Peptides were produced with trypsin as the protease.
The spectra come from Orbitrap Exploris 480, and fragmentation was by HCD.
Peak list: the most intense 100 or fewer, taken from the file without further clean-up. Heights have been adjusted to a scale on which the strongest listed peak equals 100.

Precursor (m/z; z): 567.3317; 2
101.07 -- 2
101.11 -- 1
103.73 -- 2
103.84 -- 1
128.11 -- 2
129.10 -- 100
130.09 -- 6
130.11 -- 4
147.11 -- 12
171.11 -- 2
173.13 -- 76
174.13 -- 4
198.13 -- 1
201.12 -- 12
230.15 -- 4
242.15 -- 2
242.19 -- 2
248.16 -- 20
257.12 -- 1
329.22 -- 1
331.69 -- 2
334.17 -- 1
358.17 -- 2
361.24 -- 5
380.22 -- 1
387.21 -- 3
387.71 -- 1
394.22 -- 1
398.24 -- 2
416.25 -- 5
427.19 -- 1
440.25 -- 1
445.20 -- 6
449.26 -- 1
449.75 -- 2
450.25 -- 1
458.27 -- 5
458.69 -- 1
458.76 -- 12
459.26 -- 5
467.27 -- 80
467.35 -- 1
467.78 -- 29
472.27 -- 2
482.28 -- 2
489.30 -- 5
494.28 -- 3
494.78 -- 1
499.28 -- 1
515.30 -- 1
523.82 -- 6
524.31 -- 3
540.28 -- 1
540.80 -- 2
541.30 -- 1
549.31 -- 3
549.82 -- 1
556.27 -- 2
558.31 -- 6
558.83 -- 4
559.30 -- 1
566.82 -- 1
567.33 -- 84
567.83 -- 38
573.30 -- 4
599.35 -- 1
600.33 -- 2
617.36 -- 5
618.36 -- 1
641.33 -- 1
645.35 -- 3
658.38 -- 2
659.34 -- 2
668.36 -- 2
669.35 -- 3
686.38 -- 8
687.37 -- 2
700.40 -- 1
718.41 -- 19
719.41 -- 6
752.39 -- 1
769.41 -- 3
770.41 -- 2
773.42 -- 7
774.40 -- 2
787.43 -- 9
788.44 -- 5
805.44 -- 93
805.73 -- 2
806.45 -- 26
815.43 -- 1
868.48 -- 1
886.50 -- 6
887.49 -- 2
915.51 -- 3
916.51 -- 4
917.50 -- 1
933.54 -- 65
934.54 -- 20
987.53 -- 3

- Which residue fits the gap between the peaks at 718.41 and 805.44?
  Difference 87.03, in line with serine (S) (residue mass 87.03).

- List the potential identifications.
  * SIKSTQQITK (prob. 0.99)

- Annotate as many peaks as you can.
  101.07 = immonium Q | 101.11 = immonium K | 129.10 = y1-H2O | 130.09 = y1-NH3 | 130.11 = y1-H2O isotope | 147.11 = y1 | 173.13 = a2 | 174.13 = a2 isotope | 201.12 = b2 | 230.15 = y2-H2O | 242.15 = internal QI | 242.19 = internal IK | 248.16 = y2 | 257.12 = internal QQ | 329.22 = b3 | 361.24 = y3 | 394.22 = y7-H2O++ | 416.25 = b4 | 458.27 = y8-H2O++ | 458.76 = y8-NH3++ | 459.26 = y8-NH3++ isotope | 467.27 = y8++ | 467.78 = y8++ isotope | 472.27 = y4-NH3 | 489.30 = y4 | 494.28 = b9++ | 494.78 = b9++ isotope | 499.28 = b5-H2O | 515.30 = y9-NH3++ | 523.82 = y9++ | 599.35 = y5-H2O | 617.36 = y5 | 618.36 = y5 isotope | 700.40 = y6-H2O | 718.41 = y6 | 719.41 = y6 isotope | 773.42 = b7 | 787.43 = y7-H2O | 788.44 = y7-H2O isotope | 805.44 = y7 | 806.45 = y7 isotope | 886.50 = b8 | 916.51 = y8-NH3 | 933.54 = y8 | 934.54 = y8 isotope

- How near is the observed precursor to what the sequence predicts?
  The theoretical m/z is 567.3299, which gives an error of +3.2 ppm.